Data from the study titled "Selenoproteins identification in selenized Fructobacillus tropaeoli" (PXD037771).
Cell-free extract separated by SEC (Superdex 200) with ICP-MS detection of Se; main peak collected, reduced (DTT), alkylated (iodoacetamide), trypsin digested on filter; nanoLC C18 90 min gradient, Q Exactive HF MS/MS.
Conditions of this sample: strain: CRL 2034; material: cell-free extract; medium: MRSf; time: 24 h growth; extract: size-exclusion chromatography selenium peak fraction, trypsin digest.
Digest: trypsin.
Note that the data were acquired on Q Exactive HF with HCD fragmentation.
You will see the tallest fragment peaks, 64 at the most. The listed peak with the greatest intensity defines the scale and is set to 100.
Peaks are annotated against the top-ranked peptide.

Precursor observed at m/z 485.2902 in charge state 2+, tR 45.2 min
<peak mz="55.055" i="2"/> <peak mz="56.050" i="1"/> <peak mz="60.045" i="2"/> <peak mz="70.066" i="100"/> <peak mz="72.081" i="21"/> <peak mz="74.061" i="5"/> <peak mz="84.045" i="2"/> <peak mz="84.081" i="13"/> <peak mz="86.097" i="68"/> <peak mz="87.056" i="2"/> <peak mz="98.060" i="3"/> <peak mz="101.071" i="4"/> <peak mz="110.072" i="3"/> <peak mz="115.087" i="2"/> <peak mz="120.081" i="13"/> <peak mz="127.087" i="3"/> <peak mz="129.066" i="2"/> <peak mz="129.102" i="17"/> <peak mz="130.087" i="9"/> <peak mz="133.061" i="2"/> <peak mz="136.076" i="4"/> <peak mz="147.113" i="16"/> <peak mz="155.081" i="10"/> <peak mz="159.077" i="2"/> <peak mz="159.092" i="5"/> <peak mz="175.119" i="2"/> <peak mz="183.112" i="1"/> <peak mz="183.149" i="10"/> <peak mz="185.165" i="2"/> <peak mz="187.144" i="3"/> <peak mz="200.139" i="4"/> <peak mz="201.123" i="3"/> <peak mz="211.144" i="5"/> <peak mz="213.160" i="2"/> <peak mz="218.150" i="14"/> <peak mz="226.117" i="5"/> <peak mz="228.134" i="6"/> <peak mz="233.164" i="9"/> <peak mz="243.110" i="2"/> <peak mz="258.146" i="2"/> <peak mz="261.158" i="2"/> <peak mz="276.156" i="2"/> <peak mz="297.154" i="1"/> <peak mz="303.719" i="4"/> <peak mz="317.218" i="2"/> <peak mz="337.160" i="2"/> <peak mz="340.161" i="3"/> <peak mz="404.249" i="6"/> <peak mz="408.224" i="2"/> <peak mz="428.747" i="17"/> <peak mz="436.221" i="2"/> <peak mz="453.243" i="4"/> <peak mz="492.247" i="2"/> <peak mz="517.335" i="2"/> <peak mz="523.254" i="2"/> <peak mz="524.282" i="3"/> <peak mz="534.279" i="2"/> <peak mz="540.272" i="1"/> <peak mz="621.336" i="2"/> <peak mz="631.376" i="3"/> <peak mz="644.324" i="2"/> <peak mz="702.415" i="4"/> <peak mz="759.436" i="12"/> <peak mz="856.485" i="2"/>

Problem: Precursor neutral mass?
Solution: A neutral mass of 968.566 Da follows from (m/z − 1.00728) × 2.

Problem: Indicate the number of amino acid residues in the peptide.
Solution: Its length is 10 residues.

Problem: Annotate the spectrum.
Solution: y1 147.113 | y2 218.150 | y3 317.218 | y4 404.249 | y5 517.335 | y6 631.376 | y7 702.415 | y8 759.436 | y9 856.485 | y9^2 428.747 | b2 211.144 | b5 453.243 | y1-H2O 129.102 | y1-NH3 130.087 | y2-H2O 200.139 | y2-NH3 201.123 | b5-NH3 436.221 | a2 183.149 | int. GA-CO 101.071 | int. PG-CO 127.087 | int. GA 129.066 | int. PG 155.081 | int. PGA 226.117 | int. NL 228.134 | int. GAN 243.110 | int. SVA 258.146 | int. PGAN 340.161 | imm. S 60.045 | imm. P 70.066 | imm. V 72.081 | imm. K-NH3 84.081 | imm. L/I 86.097 | imm. N 87.056

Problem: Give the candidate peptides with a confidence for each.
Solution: LPGANLSVAK
Est. probability: 0.99
Alternatives: nothing close

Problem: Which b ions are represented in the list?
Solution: b2 and b5.